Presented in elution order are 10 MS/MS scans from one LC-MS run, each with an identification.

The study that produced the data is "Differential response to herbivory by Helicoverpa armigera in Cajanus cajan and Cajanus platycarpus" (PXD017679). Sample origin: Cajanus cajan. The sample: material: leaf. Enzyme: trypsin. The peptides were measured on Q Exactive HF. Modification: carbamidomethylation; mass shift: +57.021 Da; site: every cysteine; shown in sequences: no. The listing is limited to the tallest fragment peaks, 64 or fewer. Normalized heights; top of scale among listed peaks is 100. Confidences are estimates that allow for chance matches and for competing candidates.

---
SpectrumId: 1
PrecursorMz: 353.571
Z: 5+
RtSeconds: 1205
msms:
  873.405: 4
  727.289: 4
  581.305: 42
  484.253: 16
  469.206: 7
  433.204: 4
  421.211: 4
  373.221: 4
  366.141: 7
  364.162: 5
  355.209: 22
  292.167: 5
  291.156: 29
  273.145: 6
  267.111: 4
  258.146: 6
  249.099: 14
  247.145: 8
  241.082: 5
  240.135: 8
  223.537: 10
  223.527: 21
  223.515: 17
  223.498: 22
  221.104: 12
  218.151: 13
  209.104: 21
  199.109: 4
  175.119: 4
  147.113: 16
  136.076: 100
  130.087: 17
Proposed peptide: FYKEEEKNDPEHAK
How sure: 0.90
Marked peaks:
* 130.087 = y1-NH3+
* 136.076 = Imm-Y
* 147.113 = y1+
* 209.104 = int HA
* 218.151 = y2+
* 240.135 = int KE-H2O
* 249.099 = int EH-H2O
* 258.146 = int KE
* 267.111 = int EH
* 291.156 = y5++
* 292.167 = int YK
* 355.209 = y3+
* 364.162 = int PEH
* 421.211 = int YKE
* 484.253 = y4+
* 581.305 = y5+

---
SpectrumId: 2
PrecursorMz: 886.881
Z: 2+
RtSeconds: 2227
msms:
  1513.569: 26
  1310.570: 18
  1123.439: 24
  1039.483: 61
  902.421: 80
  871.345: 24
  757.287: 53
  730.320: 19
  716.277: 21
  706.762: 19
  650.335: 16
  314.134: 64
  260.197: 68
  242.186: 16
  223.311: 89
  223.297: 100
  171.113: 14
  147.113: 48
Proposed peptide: TPDMSAMHHDTSSDLK
How sure: 0.90
Marked peaks:
* 147.113 = y1+
* 171.113 = a2+
* 242.186 = y2-H2O+
* 260.197 = y2+
* 314.134 = b3+
* 650.335 = y6+
* 716.277 = b7-H2O+
* 730.320 = y13++
* 757.287 = b14++
* 871.345 = b8+
* 902.421 = y8+
* 1039.483 = y9+
* 1123.439 = b10+
* 1310.570 = y12-H2O+
* 1513.569 = b14+

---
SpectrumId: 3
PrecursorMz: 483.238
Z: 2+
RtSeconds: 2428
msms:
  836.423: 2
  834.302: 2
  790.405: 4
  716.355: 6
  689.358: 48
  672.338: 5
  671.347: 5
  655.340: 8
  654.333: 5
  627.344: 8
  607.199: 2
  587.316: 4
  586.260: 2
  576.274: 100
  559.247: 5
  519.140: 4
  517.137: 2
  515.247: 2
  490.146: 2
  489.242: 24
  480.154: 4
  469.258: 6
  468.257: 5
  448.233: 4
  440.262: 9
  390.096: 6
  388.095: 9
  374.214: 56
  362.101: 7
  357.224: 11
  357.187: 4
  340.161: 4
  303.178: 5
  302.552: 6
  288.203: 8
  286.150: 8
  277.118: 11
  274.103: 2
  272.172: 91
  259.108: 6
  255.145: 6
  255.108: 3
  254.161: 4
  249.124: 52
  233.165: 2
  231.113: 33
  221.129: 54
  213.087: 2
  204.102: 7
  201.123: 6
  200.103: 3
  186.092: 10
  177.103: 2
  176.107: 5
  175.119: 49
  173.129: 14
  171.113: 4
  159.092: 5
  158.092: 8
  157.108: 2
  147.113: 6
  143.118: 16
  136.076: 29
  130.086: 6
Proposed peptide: EFLSDAQR
How sure: 0.99
Marked peaks:
* 157.108 = y1-H2O+
* 158.092 = y1-NH3+
* 173.129 = int LS-CO
* 175.119 = y1+
* 200.103 = int AQ
* 201.123 = int LS
* 249.124 = a2+
* 259.108 = b2-H2O+
* 274.103 = int SDA
* 277.118 = b2+
* 286.150 = y2-NH3+
* 303.178 = y2+
* 357.187 = y3-NH3+
* 374.214 = y3+
* 489.242 = y4+
* 559.247 = y5-NH3+
* 576.274 = y5+
* 671.347 = y6-H2O+
* 689.358 = y6+
* 836.423 = y7+

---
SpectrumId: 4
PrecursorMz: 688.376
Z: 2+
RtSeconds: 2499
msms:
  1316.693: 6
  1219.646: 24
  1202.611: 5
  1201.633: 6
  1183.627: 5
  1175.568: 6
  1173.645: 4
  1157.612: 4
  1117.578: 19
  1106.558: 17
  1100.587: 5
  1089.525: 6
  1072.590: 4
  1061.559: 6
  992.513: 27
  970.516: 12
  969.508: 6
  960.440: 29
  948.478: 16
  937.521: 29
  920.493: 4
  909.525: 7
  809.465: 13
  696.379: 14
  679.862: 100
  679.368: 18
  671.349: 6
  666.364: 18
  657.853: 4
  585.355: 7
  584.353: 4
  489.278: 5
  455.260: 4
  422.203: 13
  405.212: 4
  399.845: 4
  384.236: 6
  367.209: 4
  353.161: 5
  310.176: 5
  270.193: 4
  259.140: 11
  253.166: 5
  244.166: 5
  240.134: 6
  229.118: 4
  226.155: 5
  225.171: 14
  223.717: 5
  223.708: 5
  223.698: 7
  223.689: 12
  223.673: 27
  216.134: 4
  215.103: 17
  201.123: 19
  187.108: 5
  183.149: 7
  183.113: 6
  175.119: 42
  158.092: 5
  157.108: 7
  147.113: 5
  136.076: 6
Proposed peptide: RLNPNTLQYTR
How sure: 0.99
Marked peaks:
* 136.076 = Imm-Y
* 157.108 = y1-H2O+
* 158.092 = y1-NH3+
* 175.119 = y1+
* 253.166 = b2-NH3+
* 259.140 = y2-NH3+
* 270.193 = b2+
* 367.209 = b3-NH3+
* 384.236 = b3+
* 405.212 = int LQY
* 422.203 = y3-NH3+
* 679.368 = p-H2O++
* 679.862 = p-NH3++
* 696.379 = b6+
* 809.465 = b7+
* 909.525 = a8+
* 920.493 = b8-NH3+
* 937.521 = b8+
* 992.513 = y8+
* 1072.590 = a9+
* 1089.525 = y9-NH3+
* 1100.587 = b9+
* 1106.558 = y9+
* 1173.645 = a10+
* 1183.627 = b10-H2O+
* 1201.633 = b10+
* 1202.611 = y10-NH3+
* 1219.646 = y10+

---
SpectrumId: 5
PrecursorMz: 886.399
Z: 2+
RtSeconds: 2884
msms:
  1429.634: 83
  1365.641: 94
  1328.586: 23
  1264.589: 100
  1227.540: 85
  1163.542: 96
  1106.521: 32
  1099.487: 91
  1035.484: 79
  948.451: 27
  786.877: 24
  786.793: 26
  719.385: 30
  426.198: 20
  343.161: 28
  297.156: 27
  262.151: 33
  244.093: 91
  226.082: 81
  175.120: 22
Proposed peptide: ENVTTGASNDFM(ox)QVSR
How sure: 0.90
Marked peaks:
* 175.120 = y1+
* 226.082 = b2-H2O+
* 244.093 = b2+
* 262.151 = y2+
* 343.161 = b3+
* 426.198 = b4-H2O+
* 719.385 = y6-CH4SO+
* 948.451 = y8-CH4SO+
* 1035.484 = y9-CH4SO+
* 1099.487 = y9+
* 1106.521 = y10-CH4SO+
* 1163.542 = y11-CH4SO+
* 1227.540 = y11+
* 1264.589 = y12-CH4SO+
* 1328.586 = y12+
* 1365.641 = y13-CH4SO+
* 1429.634 = y13+

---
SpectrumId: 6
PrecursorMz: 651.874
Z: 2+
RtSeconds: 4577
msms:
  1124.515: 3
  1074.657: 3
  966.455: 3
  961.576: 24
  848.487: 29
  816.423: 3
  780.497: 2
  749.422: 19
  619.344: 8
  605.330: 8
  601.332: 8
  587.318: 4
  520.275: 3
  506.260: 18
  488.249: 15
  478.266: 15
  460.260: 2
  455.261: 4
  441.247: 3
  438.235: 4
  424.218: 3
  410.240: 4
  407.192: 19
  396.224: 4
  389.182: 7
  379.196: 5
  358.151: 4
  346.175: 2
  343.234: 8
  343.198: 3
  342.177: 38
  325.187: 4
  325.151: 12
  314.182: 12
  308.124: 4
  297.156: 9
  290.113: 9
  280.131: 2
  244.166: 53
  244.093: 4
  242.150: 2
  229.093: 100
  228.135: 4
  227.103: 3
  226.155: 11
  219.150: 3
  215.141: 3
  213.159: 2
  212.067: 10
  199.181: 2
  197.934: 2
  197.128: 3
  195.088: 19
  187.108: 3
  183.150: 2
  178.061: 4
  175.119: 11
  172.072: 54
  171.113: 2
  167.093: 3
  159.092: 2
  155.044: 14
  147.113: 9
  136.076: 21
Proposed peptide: NGGLIVVGSYVPK
How sure: 0.99
Marked peaks:
* 136.076 = Imm-Y
* 147.113 = y1+
* 155.044 = b2-NH3+
* 171.113 = int GL
* 172.072 = b2+
* 197.128 = int VP
* 212.067 = b3-NH3+
* 213.159 = int IV
* 226.155 = y2-H2O+
* 228.135 = int GGL
* 229.093 = b3+
* 244.166 = y2+
* 290.113 = int GSY-H2O
* 308.124 = int GSY
* 314.182 = a4+
* 325.151 = b4-NH3+
* 342.177 = b4+
* 343.198 = int VVGS
* 343.234 = y3+
* 407.192 = int VGSY
* 438.235 = b5-NH3+
* 455.261 = b5+
* 749.422 = y7+
* 848.487 = y8+
* 961.576 = y9+
* 1074.657 = y10+

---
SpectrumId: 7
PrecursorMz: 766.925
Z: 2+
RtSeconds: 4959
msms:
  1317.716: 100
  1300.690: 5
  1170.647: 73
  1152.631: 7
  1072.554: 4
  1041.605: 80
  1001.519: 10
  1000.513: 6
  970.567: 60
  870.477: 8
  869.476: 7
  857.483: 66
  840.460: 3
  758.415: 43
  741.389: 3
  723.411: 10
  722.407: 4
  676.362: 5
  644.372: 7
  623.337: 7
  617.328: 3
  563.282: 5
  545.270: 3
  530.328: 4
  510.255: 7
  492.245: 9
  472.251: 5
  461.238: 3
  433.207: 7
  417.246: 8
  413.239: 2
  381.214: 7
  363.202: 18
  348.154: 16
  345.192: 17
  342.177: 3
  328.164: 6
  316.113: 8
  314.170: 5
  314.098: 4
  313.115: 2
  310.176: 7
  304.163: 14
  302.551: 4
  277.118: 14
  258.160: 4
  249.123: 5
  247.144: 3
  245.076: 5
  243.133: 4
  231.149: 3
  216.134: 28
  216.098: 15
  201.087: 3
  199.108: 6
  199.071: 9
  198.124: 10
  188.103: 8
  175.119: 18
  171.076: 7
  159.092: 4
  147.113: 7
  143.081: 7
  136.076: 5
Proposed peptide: SKFEALVNNLIER
How sure: 0.99
Marked peaks:
* 175.119 = y1+
* 198.124 = b2-H2O+
* 199.108 = b2-NH3+
* 201.087 = int EA
* 216.134 = b2+
* 243.133 = int IE
* 249.123 = int FE-CO
* 277.118 = int FE
* 304.163 = y2+
* 314.170 = int EAL
* 328.164 = int VNN
* 342.177 = int NNL
* 345.192 = b3-H2O+
* 348.154 = int FEA
* 363.202 = b3+
* 413.239 = int EALV
* 417.246 = y3+
* 461.238 = int FEAL
* 492.245 = b4+
* 530.328 = y4+
* 545.270 = b5-H2O+
* 563.282 = b5+
* 644.372 = y5+
* 676.362 = b6+
* 723.411 = y12++
* 741.389 = y6-NH3+
* 758.415 = y6+
* 840.460 = y7-NH3+
* 857.483 = y7+
* 970.567 = y8+
* 1041.605 = y9+
* 1152.631 = y10-H2O+
* 1170.647 = y10+
* 1300.690 = y11-NH3+
* 1317.716 = y11+
Likely interfering peptide: NTDEAMFVIEAYK/2 at m/z 765.86, with y1+ 147.113, b2+ 216.098, y2+ 310.176, y3+ 381.214, y4+ 510.255, y5+ 623.337, y6+ 722.407, y7+ 869.476, y8+ 1000.513

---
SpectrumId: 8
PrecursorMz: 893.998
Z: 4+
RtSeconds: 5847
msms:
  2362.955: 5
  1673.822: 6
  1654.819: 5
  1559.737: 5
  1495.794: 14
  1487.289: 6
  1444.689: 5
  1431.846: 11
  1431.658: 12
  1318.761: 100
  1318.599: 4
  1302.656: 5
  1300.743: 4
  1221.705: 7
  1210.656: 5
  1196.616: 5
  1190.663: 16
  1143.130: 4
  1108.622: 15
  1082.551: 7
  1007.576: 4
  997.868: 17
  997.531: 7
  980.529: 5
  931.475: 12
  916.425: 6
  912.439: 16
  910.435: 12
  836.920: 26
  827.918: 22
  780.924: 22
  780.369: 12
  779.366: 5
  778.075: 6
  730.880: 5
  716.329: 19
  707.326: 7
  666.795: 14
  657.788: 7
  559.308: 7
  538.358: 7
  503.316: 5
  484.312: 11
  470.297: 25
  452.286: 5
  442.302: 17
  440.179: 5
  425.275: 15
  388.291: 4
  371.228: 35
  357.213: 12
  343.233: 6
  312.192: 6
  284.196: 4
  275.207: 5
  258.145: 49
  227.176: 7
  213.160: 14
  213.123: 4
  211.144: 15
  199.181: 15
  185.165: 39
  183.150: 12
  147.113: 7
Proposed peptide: LVSGLIPDSGTIHAHGEETVKIPLTLIYDDIKK
How sure: 0.90
Marked peaks:
* 147.113 = y1+
* 185.165 = a2+
* 213.160 = b2+
* 258.145 = int SGL
* 275.207 = y2+
* 284.196 = int GLI
* 312.192 = int PLT
* 357.213 = b4+
* 371.228 = int SGLI
* 388.291 = y3+
* 425.275 = int IPLT
* 442.302 = a5+
* 452.286 = b5-H2O+
* 470.297 = b5+
* 503.316 = y4+
* 538.358 = int PLTLI
* 997.531 = y27+++
* 997.868 = y27+++ isotope
* 1007.576 = y8+
* 1108.622 = y9+
* 1210.656 = y21++
* 1221.705 = y10+
* 1300.743 = y11-H2O+
* 1318.761 = y11+
* 1431.846 = y12+
* 1487.289 = y27-NH3++
* 1495.794 = y27++

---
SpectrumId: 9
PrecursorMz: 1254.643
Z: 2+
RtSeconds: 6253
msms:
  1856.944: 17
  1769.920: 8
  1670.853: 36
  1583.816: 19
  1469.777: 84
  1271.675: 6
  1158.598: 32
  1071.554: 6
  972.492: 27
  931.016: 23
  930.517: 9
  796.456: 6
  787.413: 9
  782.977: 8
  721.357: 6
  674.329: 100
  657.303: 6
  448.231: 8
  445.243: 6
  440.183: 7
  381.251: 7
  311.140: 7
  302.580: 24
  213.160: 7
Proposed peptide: VLYFESVSNPTLSVANIPELCR
How sure: 0.99
Marked peaks:
* 213.160 = b2+
* 311.140 = int YF
* 440.183 = int YFE
* 448.231 = y3+
* 657.303 = y5-NH3+
* 674.329 = y5+
* 721.357 = b6-H2O+
* 787.413 = y6+
* 972.492 = y8+
* 1071.554 = y9+
* 1158.598 = y10+
* 1271.675 = y11+
* 1469.777 = y13+
* 1583.816 = y14+
* 1670.853 = y15+
* 1769.920 = y16+
* 1856.944 = y17+

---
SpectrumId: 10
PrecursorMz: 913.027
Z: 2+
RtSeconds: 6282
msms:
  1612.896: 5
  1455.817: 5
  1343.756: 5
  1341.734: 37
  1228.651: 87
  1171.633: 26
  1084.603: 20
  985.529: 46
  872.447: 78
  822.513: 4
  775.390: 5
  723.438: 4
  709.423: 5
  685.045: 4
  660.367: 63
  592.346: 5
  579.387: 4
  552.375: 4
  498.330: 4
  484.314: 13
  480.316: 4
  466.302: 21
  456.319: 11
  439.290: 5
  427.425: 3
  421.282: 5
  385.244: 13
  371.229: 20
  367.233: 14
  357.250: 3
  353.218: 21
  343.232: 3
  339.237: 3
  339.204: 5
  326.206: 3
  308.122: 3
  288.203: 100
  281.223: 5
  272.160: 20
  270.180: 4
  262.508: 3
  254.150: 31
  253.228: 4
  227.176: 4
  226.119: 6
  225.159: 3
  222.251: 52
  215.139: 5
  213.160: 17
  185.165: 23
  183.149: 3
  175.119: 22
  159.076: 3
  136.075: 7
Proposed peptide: VIGTLLGSVLPDGTVDIR
How sure: 0.99
Marked peaks:
* 159.076 = int GT
* 175.119 = y1+
* 185.165 = a2+
* 213.160 = b2+
* 215.139 = int TL
* 227.176 = int LL
* 254.150 = int IGT-H2O
* 270.180 = b3+
* 272.160 = int IGT
* 288.203 = y2+
* 343.232 = a4+
* 353.218 = b4-H2O+
* 371.229 = b4+
* 385.244 = int IGTL
* 456.319 = a5+
* 466.302 = b5-H2O+
* 484.314 = b5+
* 579.387 = b6-H2O+
* 660.367 = y6+
* 723.438 = b8-H2O+
* 775.390 = y7+
* 822.513 = b9-H2O+
* 872.447 = y8+
* 985.529 = y9+
* 1084.603 = y10+
* 1171.633 = y11+
* 1228.651 = y12+
* 1341.734 = y13+
* 1612.896 = y16+